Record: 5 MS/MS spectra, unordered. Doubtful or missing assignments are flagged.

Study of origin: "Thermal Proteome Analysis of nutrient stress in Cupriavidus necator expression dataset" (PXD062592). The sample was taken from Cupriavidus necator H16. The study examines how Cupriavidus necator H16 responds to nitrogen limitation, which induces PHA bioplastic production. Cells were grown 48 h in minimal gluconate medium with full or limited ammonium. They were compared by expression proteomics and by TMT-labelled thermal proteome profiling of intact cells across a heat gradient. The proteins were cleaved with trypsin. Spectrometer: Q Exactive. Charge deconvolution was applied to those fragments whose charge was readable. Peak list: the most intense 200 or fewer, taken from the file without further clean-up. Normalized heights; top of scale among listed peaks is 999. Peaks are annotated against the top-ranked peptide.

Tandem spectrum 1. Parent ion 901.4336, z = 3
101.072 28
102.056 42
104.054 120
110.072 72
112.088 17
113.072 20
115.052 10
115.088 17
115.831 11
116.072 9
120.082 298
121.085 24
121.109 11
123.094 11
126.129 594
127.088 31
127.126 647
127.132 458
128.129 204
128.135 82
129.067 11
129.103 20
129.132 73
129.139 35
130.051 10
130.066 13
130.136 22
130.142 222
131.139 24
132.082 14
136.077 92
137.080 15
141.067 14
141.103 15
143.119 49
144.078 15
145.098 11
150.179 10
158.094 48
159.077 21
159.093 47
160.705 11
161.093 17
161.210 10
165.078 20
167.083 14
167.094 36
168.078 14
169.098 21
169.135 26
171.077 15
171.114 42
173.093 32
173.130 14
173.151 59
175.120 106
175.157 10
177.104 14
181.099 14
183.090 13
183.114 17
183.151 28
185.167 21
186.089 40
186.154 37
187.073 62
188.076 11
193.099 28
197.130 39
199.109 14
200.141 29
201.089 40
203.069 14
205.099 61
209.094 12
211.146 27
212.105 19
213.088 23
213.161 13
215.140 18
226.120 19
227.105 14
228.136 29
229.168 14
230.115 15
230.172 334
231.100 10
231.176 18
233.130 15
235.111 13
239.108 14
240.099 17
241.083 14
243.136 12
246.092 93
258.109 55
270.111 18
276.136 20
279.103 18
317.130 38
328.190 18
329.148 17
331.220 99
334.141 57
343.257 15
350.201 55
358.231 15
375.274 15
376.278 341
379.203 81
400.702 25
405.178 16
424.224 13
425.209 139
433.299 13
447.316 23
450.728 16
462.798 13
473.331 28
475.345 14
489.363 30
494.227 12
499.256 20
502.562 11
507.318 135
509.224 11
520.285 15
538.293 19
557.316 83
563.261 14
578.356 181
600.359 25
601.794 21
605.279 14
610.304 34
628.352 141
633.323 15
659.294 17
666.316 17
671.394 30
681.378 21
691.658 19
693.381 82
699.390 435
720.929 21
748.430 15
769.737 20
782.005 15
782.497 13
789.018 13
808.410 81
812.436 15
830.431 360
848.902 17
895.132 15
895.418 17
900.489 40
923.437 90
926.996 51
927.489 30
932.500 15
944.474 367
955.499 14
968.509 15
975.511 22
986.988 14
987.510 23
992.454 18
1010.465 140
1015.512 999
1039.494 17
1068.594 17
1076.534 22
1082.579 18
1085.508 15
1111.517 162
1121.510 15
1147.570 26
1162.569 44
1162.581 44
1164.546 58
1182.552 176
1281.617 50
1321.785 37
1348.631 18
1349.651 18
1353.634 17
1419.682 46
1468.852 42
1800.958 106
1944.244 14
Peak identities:
376.28	y1 +K[TMT6plex]
507.32	y2 +M
578.36	y3 +A
693.38	y4 +D
808.41	y5 +D
923.44	y6 +D
1010.47	y7 +S
1111.52	y8 +T
1182.55	y9 +A
1281.62	y10 +V
331.22	b1 +[TMT6plex]-T
557.32	b3 +PE
628.35	b4 +A
699.39	b5 +A
830.43	b6 +M
944.47	b7 +N
1015.51	b8 +A
1162.58	b9 +F
1419.68	b12 +GEA
992.45	y7-H2O
1164.55	y9-H2O
681.38	b5-H2O
600.36	a4
671.39	a5
987.51	a8
143.12	int. AV-CO
145.10	int. AT-CO
158.09	int. NA-CO
159.08	int. GE-CO
171.11	int. AV
173.09	int. AT
177.10	int. FG-CO
186.09	int. NA
187.07	int. GE
199.11	int. PE-CO
201.09	int. EA
203.07	int. SD
205.10	int. FG
209.09	int. PE-H2O
227.11	int. PE
240.10	int. GEA-H2O
246.09	int. MN
258.11	int. GEA
276.14	int. AFG
317.13	int. AMN
334.14	int. FGE
405.18	int. AFGE
102.06	immonium E
104.05	immonium M
120.08	immonium F
230.17	tag ion
126.13	reporter
127.13	reporter
127.13	reporter
128.13	reporter
128.14	reporter
129.13	reporter
129.14	reporter
130.14	reporter
130.14	reporter
131.14	reporter
121.09	immonium F isotope
188.08	int. GE isotope
231.18	tag ion isotope
Putative IDs: {"[TMT6plex]-TPEAAMNAFGEAVATSDDDAMK[TMT6plex] as its M+2 isotope": 0.99}
Elemental formula: C108[13C]8H184N26[15N]2O41S2
Matched intensity: 73%
Bonds covered: 18 of 21
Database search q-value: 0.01

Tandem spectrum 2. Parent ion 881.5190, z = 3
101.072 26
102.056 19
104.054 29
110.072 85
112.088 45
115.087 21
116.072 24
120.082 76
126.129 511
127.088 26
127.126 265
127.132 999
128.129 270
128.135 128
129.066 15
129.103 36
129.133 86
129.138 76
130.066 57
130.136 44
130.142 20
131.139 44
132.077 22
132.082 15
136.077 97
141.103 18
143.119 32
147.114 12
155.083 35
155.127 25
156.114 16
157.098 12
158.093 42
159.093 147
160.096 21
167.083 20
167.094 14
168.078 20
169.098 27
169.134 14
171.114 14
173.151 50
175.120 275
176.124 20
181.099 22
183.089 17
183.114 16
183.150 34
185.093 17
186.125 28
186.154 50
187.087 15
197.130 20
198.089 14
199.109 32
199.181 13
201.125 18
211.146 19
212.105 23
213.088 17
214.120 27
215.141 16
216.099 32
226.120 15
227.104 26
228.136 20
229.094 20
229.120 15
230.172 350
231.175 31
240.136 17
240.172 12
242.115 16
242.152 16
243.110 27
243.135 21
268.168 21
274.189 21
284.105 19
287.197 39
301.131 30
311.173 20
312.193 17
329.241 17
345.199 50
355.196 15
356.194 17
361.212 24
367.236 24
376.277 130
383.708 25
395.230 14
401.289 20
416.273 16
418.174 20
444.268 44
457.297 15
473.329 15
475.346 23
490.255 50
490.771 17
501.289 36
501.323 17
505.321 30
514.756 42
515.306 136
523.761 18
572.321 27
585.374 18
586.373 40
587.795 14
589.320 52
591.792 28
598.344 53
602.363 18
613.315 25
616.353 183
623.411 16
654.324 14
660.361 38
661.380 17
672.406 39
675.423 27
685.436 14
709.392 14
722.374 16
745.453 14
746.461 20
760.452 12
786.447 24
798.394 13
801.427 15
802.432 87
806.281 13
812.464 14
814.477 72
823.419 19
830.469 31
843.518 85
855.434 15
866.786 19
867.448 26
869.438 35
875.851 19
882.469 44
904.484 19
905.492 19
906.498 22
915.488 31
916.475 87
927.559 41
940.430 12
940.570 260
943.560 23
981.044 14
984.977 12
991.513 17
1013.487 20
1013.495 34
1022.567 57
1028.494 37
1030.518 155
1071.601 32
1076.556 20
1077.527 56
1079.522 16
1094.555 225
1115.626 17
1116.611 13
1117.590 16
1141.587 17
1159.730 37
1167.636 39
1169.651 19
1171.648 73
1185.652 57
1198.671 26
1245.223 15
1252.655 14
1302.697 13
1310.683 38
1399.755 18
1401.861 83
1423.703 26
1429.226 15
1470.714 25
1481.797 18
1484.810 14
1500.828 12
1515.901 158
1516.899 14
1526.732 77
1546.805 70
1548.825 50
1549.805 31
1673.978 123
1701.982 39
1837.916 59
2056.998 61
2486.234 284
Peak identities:
376.28	y1 +K[TMT6plex]
505.32	y2 +E
675.42	y4 +GL
746.46	y5 +A
843.52	y6 +P
940.57	y7 +P
501.32	b3 +[TMT6plex]-GLT
1159.73	b7
1401.86	b9 +LE
1515.90	b10 +N
1701.98	b11 +W
473.33	a3
1673.98	a11
102.06	immonium E
104.05	immonium M
159.09	immonium W
230.17	tag ion
126.13	reporter
127.13	reporter
127.13	reporter
128.13	reporter
128.14	reporter
129.13	reporter
129.14	reporter
130.14	reporter
130.14	reporter
131.14	reporter
160.10	immonium W isotope
231.18	tag ion isotope
1516.90	b10 isotope
Putative IDs: {"[TMT6plex]-GLTLGMK[TMT6plex]LENWPPAGLEK[TMT6plex] as its M+1 isotope": 0.99}
Elemental formula: C113[13C]12H204N25[15N]3O31S
Matched intensity: 41%
Bonds covered: 10 of 17
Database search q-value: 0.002

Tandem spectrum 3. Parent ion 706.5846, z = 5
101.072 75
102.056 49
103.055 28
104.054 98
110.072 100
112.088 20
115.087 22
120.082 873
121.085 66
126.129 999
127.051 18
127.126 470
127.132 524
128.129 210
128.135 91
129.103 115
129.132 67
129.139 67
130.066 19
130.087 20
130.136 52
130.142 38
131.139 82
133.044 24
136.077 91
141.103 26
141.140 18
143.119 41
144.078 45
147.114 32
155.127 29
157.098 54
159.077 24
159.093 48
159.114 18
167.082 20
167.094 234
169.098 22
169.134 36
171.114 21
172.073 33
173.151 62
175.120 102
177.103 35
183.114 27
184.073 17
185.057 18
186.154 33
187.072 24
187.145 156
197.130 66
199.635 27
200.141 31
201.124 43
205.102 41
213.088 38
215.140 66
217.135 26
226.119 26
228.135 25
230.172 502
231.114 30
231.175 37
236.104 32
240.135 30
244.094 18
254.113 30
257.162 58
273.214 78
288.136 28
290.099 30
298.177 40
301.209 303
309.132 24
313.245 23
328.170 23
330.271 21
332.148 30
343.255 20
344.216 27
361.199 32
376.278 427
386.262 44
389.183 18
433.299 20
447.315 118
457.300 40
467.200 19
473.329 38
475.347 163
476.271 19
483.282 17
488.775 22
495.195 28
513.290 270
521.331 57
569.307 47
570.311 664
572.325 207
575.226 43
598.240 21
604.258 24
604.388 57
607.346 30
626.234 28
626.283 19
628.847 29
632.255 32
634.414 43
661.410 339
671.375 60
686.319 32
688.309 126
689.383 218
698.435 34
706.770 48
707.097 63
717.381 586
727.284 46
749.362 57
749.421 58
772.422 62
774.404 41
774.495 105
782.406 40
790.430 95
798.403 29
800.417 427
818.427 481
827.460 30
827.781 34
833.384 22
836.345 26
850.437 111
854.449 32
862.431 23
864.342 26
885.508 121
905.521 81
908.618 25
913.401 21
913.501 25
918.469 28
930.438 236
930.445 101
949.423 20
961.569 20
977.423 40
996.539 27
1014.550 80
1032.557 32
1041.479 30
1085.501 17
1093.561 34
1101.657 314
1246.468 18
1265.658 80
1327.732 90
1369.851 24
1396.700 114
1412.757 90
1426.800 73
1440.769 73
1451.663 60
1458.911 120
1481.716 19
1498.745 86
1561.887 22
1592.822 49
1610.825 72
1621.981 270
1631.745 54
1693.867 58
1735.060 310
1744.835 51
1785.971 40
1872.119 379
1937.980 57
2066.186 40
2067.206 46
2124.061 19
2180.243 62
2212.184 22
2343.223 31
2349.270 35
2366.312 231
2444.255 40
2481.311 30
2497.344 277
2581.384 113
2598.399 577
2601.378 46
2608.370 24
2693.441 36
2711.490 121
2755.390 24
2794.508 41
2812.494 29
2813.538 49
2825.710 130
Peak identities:
376.28	y1 +K[TMT6plex]
475.35	y2 +V
604.39	y3 +E
661.41	y4 +G
774.50	y5 +I
1101.66	y8 +PVM
1458.91	y9 +K[TMT6plex]
1621.98	y10 +Y
1735.06	y11 +L
1872.12	y12 +H
2066.19	y13 +H[Carbamidomethyl]
2180.24	y14 +N
2366.31	y16 +GE
2497.34	y17 +M
2598.40	y18 +T
2711.49	y19 +L
301.21	b1 +[TMT6plex]-A
513.29	b3 +PD
570.31	b4 +G
717.38	b5 +F
818.43	b6 +T
1032.56	b8 +LT
2755.39	b20
2349.27	y16-NH3
2581.38	y18-NH3
2794.51	y20-H2O
800.42	b6-H2O
913.50	b7-H2O
1014.55	b8-H2O
273.21	a1
689.38	a5
790.43	a6
143.12	int. IG-CO
159.08	int. GE-CO
169.13	int. PV-CO
171.11	int. IG
187.07	int. GE
187.15	int. TL-CO
197.13	int. PV
213.09	int. PD
215.14	int. TL
244.09	int. EN
309.13	int. NH[Carbamidomethyl]
328.17	int. PVM
332.15	int. H[Carbamidomethyl]H
495.20	int. GENH[Carbamidomethyl]
521.33	int. YK[TMT6plex]
634.41	int. LYK[TMT6plex]
102.06	immonium E
104.05	immonium M
110.07	immonium H
120.08	immonium F
136.08	immonium Y
230.17	tag ion
126.13	reporter
127.13	reporter
127.13	reporter
128.13	reporter
128.14	reporter
129.13	reporter
129.14	reporter
130.14	reporter
130.14	reporter
131.14	reporter
121.09	immonium F isotope
231.18	tag ion isotope
2067.21	y13 isotope
Putative IDs: {"[TMT6plex]-APDGFTLTMGENH[Carbamidomethyl]HLYK[TMT6plex]PVMIGEVK[TMT6plex]": 0.50, "[TMT6plex]-APDGFTLTMGENHH[Carbamidomethyl]LYK[TMT6plex]PVMIGEVK[TMT6plex]": 0.35}

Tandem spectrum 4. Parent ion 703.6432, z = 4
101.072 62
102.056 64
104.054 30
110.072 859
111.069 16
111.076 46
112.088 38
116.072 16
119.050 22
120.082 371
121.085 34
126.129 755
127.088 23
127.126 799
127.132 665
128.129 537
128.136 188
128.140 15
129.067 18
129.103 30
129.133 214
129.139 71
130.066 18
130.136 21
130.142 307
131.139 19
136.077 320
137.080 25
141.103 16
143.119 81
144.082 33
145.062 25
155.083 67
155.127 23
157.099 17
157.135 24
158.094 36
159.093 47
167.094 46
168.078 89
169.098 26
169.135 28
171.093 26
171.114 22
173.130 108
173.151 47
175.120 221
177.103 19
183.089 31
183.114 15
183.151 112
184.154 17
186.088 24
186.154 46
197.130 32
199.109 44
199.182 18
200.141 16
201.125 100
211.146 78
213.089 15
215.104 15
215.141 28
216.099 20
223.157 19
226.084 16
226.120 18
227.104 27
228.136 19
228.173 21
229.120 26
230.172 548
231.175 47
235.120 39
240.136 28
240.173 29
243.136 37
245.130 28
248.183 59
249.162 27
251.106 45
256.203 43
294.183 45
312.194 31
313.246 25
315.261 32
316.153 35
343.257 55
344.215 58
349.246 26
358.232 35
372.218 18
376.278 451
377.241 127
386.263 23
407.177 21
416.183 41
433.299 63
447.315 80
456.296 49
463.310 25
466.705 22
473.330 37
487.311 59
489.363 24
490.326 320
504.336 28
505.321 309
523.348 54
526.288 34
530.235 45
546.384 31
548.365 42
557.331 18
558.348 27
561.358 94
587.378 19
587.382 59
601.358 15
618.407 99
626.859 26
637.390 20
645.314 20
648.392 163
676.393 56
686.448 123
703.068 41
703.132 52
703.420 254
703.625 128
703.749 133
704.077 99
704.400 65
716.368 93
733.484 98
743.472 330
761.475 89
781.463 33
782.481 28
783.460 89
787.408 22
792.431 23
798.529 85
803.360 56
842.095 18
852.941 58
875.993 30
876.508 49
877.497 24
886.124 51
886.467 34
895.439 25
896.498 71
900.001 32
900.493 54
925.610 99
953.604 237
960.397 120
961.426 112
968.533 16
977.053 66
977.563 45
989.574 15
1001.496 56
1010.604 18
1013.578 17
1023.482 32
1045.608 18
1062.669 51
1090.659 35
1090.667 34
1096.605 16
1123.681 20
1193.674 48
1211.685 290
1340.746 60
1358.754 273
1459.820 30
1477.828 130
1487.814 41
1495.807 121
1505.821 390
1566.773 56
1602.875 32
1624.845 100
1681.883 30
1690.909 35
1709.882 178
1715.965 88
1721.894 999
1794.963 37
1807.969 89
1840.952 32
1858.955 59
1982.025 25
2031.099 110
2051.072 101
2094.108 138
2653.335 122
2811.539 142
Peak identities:
376.28	y1 +K[TMT6plex]
504.34	y2 +Q
561.36	y3 +G
648.39	y4 +S
761.48	y5 +I
876.51	y6 +D
989.57	y7 +I
1495.81	y11
1624.85	y12 +E
1721.89	y13 +P
1858.96	y14 +H
377.24	b1 +[TMT6plex]-F
490.33	b2 +L
587.38	b3 +P
686.45	b4 +V
743.47	b5 +G
953.60	b7 +PL
1090.66	b8 +H
1709.88	b13
968.53	b15++ +LI
2051.07	b16 +D
487.31	y2-NH3
852.94	y13-NH3++
1840.95	y14-H2O
349.25	a1
925.61	a7
1062.67	a8
127.09	int. GP-CO
129.10	int. VG-CO
145.06	int. SG
155.08	int. GP
157.10	int. VG
158.09	int. GQ-CO
169.14	int. PV-CO
173.13	int. IS-CO
183.11	int. IS-H2O
183.15	int. LP-CO
186.09	int. GQ
197.13	int. PV
199.11	int. PE-CO
201.13	int. IS
211.15	int. LP
227.10	int. PE
229.12	int. ID
235.12	int. HP
316.15	int. DIS
101.07	immonium Q
102.06	immonium E
110.07	immonium H
120.08	immonium F
230.17	tag ion
126.13	reporter
127.13	reporter
127.13	reporter
128.13	reporter
128.14	reporter
128.14	reporter
129.13	reporter
129.14	reporter
130.14	reporter
130.14	reporter
131.14	reporter
111.08	immonium H isotope
121.09	immonium F isotope
184.15	int. LP-CO isotope
231.18	tag ion isotope
Putative IDs: {"[TMT6plex]-FLPVGPLHPENEQLIDISGQK[TMT6plex] with a sodium ion in place of a proton (+21.982 Da); the site is not settled": 0.90}

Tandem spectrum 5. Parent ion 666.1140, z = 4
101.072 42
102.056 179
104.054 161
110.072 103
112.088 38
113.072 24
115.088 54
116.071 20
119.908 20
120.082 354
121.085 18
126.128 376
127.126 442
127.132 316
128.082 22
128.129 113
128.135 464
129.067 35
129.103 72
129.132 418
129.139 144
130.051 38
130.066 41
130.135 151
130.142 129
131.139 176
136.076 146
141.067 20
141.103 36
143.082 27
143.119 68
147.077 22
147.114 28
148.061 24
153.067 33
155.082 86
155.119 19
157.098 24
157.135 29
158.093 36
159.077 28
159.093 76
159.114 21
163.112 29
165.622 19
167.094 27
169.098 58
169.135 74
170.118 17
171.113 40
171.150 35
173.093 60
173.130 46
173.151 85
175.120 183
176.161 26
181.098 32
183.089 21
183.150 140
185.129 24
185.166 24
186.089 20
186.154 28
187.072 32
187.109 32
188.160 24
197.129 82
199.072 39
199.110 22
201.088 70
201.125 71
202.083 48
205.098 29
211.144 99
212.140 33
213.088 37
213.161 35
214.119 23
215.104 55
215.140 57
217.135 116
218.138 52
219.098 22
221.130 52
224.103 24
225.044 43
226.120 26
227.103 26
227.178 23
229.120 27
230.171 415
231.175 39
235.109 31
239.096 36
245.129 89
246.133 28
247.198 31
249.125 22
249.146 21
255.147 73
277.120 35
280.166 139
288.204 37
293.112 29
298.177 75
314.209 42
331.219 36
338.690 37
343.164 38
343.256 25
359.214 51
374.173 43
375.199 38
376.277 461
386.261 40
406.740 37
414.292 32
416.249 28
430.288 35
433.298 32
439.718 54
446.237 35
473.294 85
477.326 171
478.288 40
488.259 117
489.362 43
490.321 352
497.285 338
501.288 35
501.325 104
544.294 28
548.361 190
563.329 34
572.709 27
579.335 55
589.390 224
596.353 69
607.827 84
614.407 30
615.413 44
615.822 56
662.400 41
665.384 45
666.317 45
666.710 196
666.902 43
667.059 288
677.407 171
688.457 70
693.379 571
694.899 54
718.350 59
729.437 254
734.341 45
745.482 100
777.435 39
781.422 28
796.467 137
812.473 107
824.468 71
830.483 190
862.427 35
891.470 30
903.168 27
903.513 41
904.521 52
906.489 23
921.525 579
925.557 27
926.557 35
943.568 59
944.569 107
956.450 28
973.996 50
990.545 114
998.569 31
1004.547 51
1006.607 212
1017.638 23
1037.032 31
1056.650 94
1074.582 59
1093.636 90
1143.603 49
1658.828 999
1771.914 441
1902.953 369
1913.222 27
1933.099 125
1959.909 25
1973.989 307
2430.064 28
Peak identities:
376.28	y1 +K[TMT6plex]
490.32	y2 +N
589.39	y3 +V
688.46	y4 +V
359.21	b1 +[TMT6plex]-E
544.29	b3 +GQ
998.57	b7
1658.83	b12
1771.91	b13 +I
1902.95	b14 +M
1973.99	b15 +A
1037.03	b16++ +V
473.29	y2-NH3
331.22	a1
101.07	immonium Q
102.06	immonium E
104.05	immonium M
112.09	immonium R-NH3
230.17	tag ion
126.13	reporter
127.13	reporter
127.13	reporter
128.13	reporter
128.14	reporter
129.13	reporter
129.14	reporter
130.14	reporter
130.14	reporter
131.14	reporter
231.18	tag ion isotope
Putative IDs: {"[TMT6plex]-EGQELLVMREEDIMAVVNK[TMT6plex]": 0.85}
Elemental formula: C109[13C]8H199N27[15N]2O36S2
Matched intensity: 40%
Bonds covered: 10 of 18
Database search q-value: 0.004